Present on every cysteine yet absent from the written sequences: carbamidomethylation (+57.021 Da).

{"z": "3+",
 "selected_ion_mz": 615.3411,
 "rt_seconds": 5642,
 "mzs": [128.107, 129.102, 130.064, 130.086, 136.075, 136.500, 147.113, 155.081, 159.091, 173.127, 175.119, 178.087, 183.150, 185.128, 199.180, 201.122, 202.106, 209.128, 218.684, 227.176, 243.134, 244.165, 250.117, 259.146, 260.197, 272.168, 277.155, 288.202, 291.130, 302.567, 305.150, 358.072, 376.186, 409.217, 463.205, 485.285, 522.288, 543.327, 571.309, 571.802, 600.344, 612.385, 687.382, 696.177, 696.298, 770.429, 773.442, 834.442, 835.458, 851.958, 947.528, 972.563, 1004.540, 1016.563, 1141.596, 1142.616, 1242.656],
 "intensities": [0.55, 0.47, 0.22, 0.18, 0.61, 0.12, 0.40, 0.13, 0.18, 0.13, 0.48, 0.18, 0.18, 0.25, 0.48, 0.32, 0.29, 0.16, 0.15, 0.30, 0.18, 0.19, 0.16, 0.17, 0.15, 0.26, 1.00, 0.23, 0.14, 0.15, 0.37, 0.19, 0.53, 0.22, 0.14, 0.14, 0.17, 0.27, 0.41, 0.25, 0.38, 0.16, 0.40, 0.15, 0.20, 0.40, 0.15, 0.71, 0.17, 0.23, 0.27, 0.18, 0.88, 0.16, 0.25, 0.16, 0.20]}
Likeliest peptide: [Acetyl]-VYAILTHGIFSGPAISR
Posterior probability: 0.80
Other contenders: none found
Fragment matches:
m/z 175.119: y_1+
m/z 543.327: y_5+
m/z 272.168: y_5++
m/z 600.344: y_6+
m/z 687.382: y_7+
m/z 834.442: y_8+
m/z 947.528: y_9+
m/z 1004.540: y_10+
m/z 1141.596: y_11+
m/z 571.309: y_11++
m/z 1242.656: y_12+
m/z 770.429: y_15++
m/z 851.958: y_16++
m/z 305.150: b_2+
m/z 376.186: b_3+
m/z 835.458: b_16++
m/z 409.217: y_8-NH3++
m/z 277.155: a_2+
m/z 155.081: internal-GP
m/z 173.127: internal-IS-CO
m/z 185.128: internal-AI
m/z 199.180: internal-IL-CO
m/z 201.122: internal-IS
m/z 227.176: internal-IL
m/z 136.075: imm. Y

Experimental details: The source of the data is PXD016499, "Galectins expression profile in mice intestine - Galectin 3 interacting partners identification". Taxonomy: Mus musculus. Jejunum enterocyte lysates (Triton X-100/NP40); lactose-agarose pull-down with on-bead trypsin/LysC digestion, or Gal3-His Ni-NTA pull-down, SDS-PAGE band, in-gel digestion, StageTip desalting; nanoLC-MS/MS on Q Exactive HF-X or Orbitrap Fusion. Sample details: strain: C57BL/6; material: jejunum enterocytes. The proteins had been digested by trypsin. Fragmentation | HCD.